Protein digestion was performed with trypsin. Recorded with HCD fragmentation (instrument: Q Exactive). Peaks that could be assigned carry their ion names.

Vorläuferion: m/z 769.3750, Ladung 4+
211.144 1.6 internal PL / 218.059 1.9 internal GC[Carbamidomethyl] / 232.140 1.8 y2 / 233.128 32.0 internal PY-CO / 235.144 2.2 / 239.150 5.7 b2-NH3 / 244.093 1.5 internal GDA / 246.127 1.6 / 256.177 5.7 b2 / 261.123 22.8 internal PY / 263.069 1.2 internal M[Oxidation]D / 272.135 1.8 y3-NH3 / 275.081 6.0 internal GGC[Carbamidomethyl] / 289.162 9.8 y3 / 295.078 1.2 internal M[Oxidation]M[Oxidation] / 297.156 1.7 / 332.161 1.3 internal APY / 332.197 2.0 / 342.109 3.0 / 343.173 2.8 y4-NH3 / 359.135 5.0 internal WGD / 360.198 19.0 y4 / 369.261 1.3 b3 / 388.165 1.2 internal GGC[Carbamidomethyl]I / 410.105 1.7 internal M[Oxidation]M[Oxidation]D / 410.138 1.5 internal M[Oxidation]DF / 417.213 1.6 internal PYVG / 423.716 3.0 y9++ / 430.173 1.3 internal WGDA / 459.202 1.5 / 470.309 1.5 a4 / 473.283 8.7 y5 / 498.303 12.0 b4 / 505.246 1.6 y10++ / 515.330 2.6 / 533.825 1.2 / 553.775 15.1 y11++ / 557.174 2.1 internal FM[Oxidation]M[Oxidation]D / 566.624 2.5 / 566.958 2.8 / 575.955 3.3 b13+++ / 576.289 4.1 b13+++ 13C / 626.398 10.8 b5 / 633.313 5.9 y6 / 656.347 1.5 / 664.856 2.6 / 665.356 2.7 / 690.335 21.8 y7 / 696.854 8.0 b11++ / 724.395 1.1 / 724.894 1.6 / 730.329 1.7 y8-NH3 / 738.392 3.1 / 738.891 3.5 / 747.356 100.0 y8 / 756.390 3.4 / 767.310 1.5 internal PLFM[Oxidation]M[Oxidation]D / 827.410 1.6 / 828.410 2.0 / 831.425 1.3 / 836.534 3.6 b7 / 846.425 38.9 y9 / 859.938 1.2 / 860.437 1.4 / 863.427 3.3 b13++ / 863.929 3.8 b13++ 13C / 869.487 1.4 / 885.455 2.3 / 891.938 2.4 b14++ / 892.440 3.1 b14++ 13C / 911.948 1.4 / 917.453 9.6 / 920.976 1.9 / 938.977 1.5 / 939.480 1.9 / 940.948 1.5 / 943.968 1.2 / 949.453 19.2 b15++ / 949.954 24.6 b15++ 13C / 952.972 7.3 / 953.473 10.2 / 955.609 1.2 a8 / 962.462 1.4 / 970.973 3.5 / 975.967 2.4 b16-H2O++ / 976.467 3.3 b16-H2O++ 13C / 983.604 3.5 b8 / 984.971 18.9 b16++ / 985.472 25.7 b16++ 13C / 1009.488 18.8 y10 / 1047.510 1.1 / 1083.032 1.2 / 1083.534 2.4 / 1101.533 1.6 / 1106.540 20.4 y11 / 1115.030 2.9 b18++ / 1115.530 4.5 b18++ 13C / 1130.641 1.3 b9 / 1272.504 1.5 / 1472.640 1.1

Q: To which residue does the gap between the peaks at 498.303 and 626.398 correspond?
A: Here the gap is 128.095, a match for lysine (K) with its residue mass of 128.095.

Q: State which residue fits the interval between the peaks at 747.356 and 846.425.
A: That is a gap of 99.069, so it matches valine (V) (residue mass 99.068).

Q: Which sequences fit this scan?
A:
  VRLEKPLFM[Oxidation]M[Oxidation]DFWGDAPYVGGC[Carbamidomethyl]IAGGR	99%

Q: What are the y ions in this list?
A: y2, y3, y4, y5, y6, y7, y8, y9, y10 and y11.